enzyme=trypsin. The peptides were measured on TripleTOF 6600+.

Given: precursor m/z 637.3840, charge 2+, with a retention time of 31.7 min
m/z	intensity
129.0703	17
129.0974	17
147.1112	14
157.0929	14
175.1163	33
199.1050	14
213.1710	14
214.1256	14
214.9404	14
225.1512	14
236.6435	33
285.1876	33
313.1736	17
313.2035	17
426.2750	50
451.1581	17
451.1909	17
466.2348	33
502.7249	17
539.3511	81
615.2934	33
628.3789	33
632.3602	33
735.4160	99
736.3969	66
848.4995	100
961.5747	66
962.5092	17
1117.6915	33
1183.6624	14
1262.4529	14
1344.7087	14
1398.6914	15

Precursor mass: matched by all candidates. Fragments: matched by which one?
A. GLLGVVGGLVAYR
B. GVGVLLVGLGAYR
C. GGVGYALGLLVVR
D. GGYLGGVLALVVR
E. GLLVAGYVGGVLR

Answer: B

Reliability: 99%
Labelled peaks:
175.1163,y1
426.2750,b5
466.2348,y4
539.3511,b6
628.3789,parent-H2O^2+
735.4160,y7
848.4995,y8
961.5747,y9
1117.6915,y11